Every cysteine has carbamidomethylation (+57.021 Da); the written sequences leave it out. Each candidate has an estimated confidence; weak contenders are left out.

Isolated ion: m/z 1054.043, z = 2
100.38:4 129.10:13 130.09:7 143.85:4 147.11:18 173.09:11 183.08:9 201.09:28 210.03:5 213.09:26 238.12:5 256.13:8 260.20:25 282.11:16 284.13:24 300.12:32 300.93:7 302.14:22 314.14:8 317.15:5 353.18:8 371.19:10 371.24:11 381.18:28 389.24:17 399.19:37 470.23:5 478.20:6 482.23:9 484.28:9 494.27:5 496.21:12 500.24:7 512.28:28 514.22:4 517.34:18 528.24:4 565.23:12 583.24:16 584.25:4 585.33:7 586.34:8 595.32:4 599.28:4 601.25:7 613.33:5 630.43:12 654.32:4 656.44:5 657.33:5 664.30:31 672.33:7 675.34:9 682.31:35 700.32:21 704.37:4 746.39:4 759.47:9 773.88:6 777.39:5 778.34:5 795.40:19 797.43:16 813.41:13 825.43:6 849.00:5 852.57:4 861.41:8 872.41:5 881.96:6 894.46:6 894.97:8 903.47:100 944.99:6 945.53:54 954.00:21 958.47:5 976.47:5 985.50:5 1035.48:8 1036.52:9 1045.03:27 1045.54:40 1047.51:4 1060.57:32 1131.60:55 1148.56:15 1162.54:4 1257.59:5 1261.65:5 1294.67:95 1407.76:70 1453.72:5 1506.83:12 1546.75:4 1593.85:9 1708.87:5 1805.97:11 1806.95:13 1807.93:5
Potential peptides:
#1 EATPDSVIYADGEELKEIK, very high
Molecular formula: C92H147N21O35
Calculated monoisotopic mass: 2106.0368 Da
Share of listed intensity explained: 76%
Measured neutral mass: 2106.071 Da
Order taken from the database: E1-A2, G12-E13
Fragment ions: {"y1-H2O": 129.10, "y1-NH3": 130.09, "y1": 147.11, "a2": 173.09, "b2-H2O": 183.08, "b2": 201.09, "int. PD": 213.09, "y2": 260.20, "int. PDS-H2O": 282.11, "b3-H2O": 284.13, "int. PDS": 300.12, "b3": 302.14, "int. TPD": 314.14, "b4-H2O": 381.18, "y3": 389.24, "b4": 399.19, "b5-H2O": 496.21, "int. PDSVI": 512.28, "b5": 514.22, "y4": 517.34, "b6-H2O": 583.24, "b6": 601.25, "y5": 630.43, "a7": 672.33, "int. PDSVIY": 675.34, "b7-H2O": 682.31, "b7": 700.32, "y6": 759.47, "b8-H2O": 795.40, "y14++": 797.43, "b8": 813.41, "y16-H2O++": 894.46, "y16-NH3++": 894.97, "y16++": 903.47, "y17-H2O++": 944.99, "y8": 945.53, "y17++": 954.00, "b9-H2O": 958.47, "b9": 976.47, "precursor-H2O++": 1045.03, "precursor-H2O++ 13C": 1045.54, "b10": 1047.51, "y9": 1060.57, "y10": 1131.60, "b11": 1162.54, "y11": 1294.67, "y12": 1407.76, "y13": 1506.83, "y14": 1593.85}

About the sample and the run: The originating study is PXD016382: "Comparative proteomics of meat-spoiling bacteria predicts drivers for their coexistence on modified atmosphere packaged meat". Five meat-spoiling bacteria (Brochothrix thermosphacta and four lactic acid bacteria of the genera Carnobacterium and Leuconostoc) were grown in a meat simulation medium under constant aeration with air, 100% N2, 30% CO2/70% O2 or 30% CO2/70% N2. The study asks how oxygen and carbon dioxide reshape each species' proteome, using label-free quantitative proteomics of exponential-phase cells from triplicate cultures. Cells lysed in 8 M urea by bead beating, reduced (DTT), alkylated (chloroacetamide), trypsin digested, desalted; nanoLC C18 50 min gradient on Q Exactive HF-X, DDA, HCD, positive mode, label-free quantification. The sample: material: bacterial cells; medium: meat simulation medium; time: exponential growth phase. The digestion used trypsin. Fragmentation: HCD; instrument: Q Exactive HF-X.